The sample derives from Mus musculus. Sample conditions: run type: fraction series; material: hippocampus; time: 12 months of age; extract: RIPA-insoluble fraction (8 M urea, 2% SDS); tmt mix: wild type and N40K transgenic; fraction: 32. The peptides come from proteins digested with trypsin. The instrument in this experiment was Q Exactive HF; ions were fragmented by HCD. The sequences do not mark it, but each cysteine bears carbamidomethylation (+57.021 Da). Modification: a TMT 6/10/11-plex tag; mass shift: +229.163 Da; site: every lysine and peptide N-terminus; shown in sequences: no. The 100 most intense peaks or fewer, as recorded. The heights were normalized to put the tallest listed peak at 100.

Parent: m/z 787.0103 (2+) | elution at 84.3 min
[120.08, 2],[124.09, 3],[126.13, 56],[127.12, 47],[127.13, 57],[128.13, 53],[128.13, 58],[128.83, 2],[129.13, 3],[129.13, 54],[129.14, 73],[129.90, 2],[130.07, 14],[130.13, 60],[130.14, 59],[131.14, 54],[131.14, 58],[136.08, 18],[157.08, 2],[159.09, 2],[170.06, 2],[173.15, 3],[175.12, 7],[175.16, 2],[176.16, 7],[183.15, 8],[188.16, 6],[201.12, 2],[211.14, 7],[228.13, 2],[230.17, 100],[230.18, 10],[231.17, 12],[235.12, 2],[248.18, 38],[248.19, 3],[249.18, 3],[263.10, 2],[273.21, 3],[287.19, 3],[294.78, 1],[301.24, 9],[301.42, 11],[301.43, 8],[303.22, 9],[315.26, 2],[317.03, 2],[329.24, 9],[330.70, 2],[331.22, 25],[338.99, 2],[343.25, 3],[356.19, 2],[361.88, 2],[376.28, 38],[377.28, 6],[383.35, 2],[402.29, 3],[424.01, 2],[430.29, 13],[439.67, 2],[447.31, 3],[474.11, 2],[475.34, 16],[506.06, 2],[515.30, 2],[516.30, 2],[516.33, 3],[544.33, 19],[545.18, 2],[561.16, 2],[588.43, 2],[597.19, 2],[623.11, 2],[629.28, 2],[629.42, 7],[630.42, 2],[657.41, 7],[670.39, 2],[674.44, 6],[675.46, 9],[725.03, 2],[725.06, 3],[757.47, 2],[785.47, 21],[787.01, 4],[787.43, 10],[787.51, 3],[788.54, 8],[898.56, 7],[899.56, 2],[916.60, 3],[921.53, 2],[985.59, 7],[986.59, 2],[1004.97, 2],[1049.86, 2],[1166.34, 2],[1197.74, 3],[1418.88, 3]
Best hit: TVNLQLSLVK
Conf.: confident
Modifications: only the fixed ones; Formula: C66[13C]8H131N15[15N]2O19; Theoretical neutral mass: 1572.0016 Da; Error: +2.8 ppm; Matched intensity: 76%; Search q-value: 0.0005; Source protein: URB2 ribosome biogenesis 2 homolog (S. cerevisiae) (Urb2, E9Q7L1); Protein positions: 92-101; Protein's organism: Mus musculus; Order taken from the database: Q5-L6
Peak assignments: reporter ion = 126.13, reporter ion = 127.12, reporter ion = 127.13, reporter ion = 128.13, reporter ion = 128.13, reporter ion = 129.13, reporter ion = 129.13, reporter ion = 129.14, reporter ion = 130.13, reporter ion = 130.14, reporter ion = 131.14, reporter ion = 131.14, cleaved tag = 230.17, cleaved tag iso1 = 231.17, a1+ = 303.22, b1+ = 331.22, internal NLQ = 356.19, y1+ = 376.28, y1+ iso1 = 377.28, a2+ = 402.29, b2+ = 430.29, y2+ = 475.34, a3+ = 516.33, b3+ = 544.33, y3+ = 588.43, a4+ = 629.42, a4+ iso1 = 630.42, b4+ = 657.41, y4+ = 675.46, p++ = 787.01, p++ iso1 = 787.51, b6+ = 898.56, b6+ iso1 = 899.56, y6+ = 916.60, b7+ = 985.59, b7+ iso1 = 986.59, b9+ = 1197.74